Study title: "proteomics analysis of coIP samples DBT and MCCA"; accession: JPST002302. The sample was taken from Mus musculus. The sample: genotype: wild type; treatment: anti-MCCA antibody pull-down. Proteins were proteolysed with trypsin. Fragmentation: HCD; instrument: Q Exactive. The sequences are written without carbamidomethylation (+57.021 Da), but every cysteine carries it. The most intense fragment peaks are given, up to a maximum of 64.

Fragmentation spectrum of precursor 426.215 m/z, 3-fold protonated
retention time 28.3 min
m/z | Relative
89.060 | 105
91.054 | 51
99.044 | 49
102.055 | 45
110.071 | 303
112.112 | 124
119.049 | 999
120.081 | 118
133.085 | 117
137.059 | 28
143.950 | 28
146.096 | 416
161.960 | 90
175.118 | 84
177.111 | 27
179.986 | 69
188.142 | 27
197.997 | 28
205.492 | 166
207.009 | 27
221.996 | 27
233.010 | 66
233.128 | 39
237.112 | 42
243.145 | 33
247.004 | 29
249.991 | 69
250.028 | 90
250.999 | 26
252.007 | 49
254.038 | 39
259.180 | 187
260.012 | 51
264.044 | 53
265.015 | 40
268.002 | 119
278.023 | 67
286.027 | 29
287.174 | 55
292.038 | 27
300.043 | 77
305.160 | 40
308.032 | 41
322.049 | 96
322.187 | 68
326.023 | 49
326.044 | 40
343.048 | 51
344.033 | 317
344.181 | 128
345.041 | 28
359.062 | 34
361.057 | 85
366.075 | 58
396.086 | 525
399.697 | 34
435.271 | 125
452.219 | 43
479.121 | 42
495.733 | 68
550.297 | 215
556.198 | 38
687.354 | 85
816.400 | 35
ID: [Delta:H(2)C(2)]-IFSSEHDIFR - 85%; or something else - 15%
PTMs: an acetaldehyde adduct on the N-terminus
Matched intensity: 28%
Cleavages seen: 8 of 9
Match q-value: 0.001
Precursor neutral mass: 1275.623 Da
Ions assigned: 102.055 = Imm-E, 110.071 = Imm-H, 112.112 = a1+, 120.081 = Imm-F, 175.118 = y1+, 259.180 = a2+, 287.174 = b2+, 305.160 = y2-NH3+, 322.187 = y2+, 344.181 = y5++, 399.697 = y6-H2O++, 435.271 = y3+, 452.219 = y7++, 495.733 = y8++, 550.297 = y4+, 687.354 = y5+, 816.400 = y6+